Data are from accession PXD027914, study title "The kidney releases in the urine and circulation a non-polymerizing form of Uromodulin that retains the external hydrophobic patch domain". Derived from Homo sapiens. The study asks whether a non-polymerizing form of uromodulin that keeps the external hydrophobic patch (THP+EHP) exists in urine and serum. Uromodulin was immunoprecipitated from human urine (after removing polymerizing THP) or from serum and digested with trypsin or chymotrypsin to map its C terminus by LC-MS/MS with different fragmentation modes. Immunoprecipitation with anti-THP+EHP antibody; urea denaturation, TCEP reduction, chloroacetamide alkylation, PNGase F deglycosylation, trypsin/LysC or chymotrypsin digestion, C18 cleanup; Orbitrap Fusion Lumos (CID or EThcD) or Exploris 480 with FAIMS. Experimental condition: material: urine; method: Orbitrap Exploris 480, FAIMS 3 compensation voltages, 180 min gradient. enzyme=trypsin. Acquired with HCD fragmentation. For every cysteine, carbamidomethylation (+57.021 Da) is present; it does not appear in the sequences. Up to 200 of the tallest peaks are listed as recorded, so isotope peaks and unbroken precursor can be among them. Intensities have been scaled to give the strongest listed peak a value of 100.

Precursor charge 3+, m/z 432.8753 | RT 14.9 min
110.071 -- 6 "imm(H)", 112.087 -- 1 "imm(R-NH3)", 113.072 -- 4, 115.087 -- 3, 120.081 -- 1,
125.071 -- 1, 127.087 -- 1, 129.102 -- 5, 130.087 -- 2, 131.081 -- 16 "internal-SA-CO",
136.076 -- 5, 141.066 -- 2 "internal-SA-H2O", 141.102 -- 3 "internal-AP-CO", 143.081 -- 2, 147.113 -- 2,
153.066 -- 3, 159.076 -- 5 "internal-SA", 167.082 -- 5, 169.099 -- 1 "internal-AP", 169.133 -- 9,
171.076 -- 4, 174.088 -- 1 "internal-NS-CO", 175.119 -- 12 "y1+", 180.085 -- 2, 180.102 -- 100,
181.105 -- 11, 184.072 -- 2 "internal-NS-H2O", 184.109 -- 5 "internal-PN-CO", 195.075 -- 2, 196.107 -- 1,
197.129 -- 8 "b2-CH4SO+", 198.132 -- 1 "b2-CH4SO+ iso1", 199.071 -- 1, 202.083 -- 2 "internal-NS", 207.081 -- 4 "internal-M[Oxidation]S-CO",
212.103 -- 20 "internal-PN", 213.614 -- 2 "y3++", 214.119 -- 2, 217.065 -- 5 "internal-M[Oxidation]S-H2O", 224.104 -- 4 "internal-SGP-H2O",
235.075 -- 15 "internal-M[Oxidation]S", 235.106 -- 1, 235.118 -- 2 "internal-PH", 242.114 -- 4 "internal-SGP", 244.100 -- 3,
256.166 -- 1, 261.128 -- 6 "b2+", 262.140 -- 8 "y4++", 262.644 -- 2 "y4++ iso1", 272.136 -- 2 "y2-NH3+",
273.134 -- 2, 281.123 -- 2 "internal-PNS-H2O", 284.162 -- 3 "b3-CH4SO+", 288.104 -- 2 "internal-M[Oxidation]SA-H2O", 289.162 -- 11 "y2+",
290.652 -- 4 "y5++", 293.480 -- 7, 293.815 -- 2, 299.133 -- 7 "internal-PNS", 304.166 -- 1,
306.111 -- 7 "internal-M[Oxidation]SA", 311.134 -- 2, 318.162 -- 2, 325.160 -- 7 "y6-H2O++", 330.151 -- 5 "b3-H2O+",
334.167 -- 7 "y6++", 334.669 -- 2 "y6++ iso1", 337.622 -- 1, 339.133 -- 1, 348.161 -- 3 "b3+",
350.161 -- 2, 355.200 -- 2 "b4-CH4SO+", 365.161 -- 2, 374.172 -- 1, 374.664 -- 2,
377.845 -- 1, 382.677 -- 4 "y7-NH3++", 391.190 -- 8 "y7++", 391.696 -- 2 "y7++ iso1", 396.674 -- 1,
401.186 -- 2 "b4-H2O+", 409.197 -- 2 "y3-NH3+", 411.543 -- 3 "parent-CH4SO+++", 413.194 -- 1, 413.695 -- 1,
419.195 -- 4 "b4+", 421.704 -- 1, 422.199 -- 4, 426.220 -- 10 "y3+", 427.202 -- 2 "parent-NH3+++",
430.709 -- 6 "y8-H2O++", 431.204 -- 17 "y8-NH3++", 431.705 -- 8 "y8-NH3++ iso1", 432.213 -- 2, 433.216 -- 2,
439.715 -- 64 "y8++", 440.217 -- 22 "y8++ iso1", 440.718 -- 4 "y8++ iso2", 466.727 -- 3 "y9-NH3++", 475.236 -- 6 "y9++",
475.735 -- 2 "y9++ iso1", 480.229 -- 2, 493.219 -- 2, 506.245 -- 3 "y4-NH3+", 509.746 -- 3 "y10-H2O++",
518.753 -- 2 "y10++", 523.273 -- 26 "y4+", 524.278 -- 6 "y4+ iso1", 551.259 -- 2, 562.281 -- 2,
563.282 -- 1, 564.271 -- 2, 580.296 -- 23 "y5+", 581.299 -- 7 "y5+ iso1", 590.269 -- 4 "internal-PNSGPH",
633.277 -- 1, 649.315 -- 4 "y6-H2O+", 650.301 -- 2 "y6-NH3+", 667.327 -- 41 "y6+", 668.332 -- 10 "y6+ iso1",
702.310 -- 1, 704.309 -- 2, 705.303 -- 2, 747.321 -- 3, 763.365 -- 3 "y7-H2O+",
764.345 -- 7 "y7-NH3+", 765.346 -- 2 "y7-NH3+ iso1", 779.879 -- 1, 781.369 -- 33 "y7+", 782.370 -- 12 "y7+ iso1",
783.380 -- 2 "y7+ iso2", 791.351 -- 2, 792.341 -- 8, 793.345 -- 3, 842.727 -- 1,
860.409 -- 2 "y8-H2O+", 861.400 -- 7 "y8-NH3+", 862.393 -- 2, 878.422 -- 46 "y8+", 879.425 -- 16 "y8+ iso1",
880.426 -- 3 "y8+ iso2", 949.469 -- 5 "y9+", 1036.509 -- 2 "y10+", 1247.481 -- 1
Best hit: LM[Oxidation]SAPNSGPHNR
P(correct): 0.99
PTMs: oxidation on M2
Molecular formula: C52H85N19O18S
Monoisotopic mass: 1295.6041 Da
Error: +0.0 ppm
Share of listed intensity explained: 72%
Bonds covered: 10 of 11
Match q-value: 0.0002
Precursor neutral mass: 1295.604 Da
Termini: one end was not made by the enzyme
Order taken from the database: L1-M2